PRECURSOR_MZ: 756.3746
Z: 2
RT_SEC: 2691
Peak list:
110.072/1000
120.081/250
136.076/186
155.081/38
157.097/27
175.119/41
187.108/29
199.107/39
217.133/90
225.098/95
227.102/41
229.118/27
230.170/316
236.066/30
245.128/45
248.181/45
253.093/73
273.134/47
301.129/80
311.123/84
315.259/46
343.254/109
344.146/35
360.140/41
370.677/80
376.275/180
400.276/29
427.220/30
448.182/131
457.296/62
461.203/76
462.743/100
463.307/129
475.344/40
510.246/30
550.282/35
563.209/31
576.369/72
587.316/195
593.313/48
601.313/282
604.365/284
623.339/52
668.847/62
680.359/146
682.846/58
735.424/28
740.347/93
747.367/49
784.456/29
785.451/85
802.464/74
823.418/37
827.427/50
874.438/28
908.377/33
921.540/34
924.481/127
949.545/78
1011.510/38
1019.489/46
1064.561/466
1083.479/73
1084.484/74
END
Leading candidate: [+229.1629]-LGGFPTFDHYE (0.99)
Modified residues: a TMT 6/10/11-plex tag on the N-terminus | Molecular formula: C69[13C]4H99N14[15N]O20 | Intensity explained: 65% | Protein: GDP-mannose 4,6-dehydratase (gmd, A0ABX6NAJ8) | Protein positions: 371-381 | Species: Oceanidesulfovibrio marinus | Residues whose order the peaks leave open: P5-T6
Fragment annotation: {"y2": 311.123, "y3": 448.182, "y4": 563.209, "y7": 908.377, "b1": 343.254, "b2": 400.276, "b3": 457.296, "b4": 604.365, "b6": 802.464, "b8": 1064.561, "b9(2+)": 601.313, "b10(2+)": 682.846, "b6-H2O": 784.456, "a1": 315.259, "a4": 576.369, "prec-H2O(2+)": 747.367, "PT internal": 199.107, "FP-CO internal": 217.133, "DH-CO internal": 225.098, "FP internal": 245.128, "DH internal": 253.093, "HY-CO internal": 273.134, "HY internal": 301.129, "PTFD internal": 461.203, "imm(H)": 110.072, "imm(F)": 120.081, "imm(Y)": 136.076, "whole tag": 230.170}

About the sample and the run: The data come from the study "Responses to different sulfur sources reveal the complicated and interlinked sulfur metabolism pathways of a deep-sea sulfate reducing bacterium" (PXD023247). The sample originates from Oceanidesulfovibrio marinus. Recorded for this sample: run type: fraction series; strain: CS1; material: cells. The digesting enzyme was trypsin. Mass spectrometer: Q Exactive Plus. Fragmentation method: HCD.